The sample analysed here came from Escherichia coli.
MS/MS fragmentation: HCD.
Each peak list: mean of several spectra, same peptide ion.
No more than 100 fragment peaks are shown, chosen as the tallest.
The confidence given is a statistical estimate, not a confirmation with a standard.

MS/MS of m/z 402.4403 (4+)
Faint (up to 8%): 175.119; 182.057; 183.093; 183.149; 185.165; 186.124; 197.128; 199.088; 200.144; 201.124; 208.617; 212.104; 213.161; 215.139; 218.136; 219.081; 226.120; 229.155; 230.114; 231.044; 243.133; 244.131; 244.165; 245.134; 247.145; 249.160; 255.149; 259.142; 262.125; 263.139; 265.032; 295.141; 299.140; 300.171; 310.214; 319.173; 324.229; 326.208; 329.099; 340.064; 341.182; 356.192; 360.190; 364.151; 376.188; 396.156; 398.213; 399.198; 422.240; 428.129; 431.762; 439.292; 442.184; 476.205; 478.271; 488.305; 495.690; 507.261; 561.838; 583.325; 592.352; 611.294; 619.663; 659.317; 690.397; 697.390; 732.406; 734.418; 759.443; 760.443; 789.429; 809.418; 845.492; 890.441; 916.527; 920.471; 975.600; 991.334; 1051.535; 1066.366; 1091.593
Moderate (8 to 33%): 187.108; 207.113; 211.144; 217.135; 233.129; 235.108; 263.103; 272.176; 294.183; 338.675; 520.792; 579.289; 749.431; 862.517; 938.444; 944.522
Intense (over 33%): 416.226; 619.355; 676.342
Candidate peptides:
* YYC(cam)LSMLPYPSGR (almost certain, 99%)
Share of listed intensity explained: 32%
Cleavages seen: 7 of 12
Source protein: Leucine--tRNA ligase (leuS, P07813)
Organism: Escherichia coli
Peaks accounted for:
175.12: y1
208.62: y4²⁺
299.14: a2
319.17: y3
338.68: y6²⁺
398.21: y4-H2O
399.20: y4-NH3
416.23: y4
579.29: y5
659.32: y6-NH3
676.34: y6
789.43: y7
920.47: y8